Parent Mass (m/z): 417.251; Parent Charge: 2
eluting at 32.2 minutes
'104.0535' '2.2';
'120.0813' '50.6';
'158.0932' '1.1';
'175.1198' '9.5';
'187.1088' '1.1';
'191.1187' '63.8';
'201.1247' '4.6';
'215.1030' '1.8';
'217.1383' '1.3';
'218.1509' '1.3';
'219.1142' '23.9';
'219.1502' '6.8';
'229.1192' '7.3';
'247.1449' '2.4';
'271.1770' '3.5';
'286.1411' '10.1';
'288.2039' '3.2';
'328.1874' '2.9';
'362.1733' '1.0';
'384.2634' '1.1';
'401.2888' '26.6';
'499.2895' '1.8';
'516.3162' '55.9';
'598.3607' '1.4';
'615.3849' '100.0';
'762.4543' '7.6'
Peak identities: 175.1198 y1, 288.2039 y2, 401.2888 y3, 516.3162 y4, 615.3849 y5, 762.4543 y6, 219.1142 b2, 158.0932 y1-NH3, 271.1770 y2-NH3, 384.2634 y3-NH3, 499.2895 y4-NH3, 598.3607 y5-NH3, 191.1187 a2, 187.1088 internal VD-CO, 201.1247 internal DL-CO, 215.1030 internal VD, 219.1502 internal FV-CO, 229.1192 internal DL, 247.1449 internal FV, 328.1874 internal VDL, 362.1733 internal FVD, 120.0813 F immonium
Sequence: AFVDLLR
P(correct): 0.99
Modifications: none
Monoisotopic mass: 832.4807 Da
Matched intensity: 96%
Cleavages seen: 6 of 6
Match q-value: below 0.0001
From protein: Beta sliding clamp (dnaN, Q72G58)
Residues: 73-79
Taxon: Nitratidesulfovibrio vulgaris
Precursor neutral mass: 832.487 Da

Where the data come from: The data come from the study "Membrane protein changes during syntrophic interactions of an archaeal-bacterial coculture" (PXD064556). Species listed for the study: Nitratidesulfovibrio vulgaris str. Hildenborough and Methanococcus maripaludis S2. Sample details: material: whole cells; medium: CCMA medium, anaerobic, 37 °C; time: stationary phase. The digesting enzyme was trypsin. The peptide ions were fragmented by HCD; the mass spectrometer was Orbitrap Exploris 480.